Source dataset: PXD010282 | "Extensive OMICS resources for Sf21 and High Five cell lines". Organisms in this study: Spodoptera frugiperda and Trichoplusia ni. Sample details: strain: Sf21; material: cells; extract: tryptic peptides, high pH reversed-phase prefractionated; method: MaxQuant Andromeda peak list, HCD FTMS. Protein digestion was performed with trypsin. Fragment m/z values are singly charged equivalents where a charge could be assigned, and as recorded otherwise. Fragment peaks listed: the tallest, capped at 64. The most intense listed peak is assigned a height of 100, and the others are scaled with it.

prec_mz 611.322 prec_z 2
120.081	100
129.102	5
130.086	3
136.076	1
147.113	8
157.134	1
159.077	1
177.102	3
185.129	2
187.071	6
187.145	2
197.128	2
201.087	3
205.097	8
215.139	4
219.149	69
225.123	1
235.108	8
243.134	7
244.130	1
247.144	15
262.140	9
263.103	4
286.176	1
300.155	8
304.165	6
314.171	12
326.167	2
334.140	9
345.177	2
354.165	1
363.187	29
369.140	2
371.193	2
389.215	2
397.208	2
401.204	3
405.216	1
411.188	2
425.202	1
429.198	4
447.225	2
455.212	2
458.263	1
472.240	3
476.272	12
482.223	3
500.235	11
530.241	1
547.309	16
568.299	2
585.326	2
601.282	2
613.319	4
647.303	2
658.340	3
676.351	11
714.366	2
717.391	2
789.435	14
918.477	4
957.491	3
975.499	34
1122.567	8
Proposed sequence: VFGELEAITDK
Assignment confidence: high, 99%
Theoretical neutral mass: 1220.6289 Da
Intensity explained: 87%
Cleavages seen: 10 of 10
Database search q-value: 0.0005
Assignments:
120.081 → imm. F
129.102 → y1-18
130.086 → y1-17
147.113 → y1
157.134 → AI-28 internal
159.077 → GE-28 internal
177.102 → FG-28 internal
185.129 → AI internal
187.071 → GE internal
187.145 → IT-28 internal
197.128 → IT-18 internal
201.087 → EA internal
205.097 → FG internal
215.139 → IT internal
219.149 → a2
225.123 → EL-18 internal
243.134 → EL internal
244.130 → y2-18
247.144 → b2
262.140 → y2
286.176 → AIT internal
300.155 → GEL internal
304.165 → b3
314.171 → LEA internal
334.140 → FGE internal
345.177 → y3-18
363.187 → y3
401.204 → AITD internal
429.198 → GELE internal
447.225 → FGEL internal
458.263 → y4-18
476.272 → y4
547.309 → y5
658.340 → y6-18
676.351 → y6
789.435 → y7
918.477 → y8
957.491 → y9-18
975.499 → y9
1122.567 → y10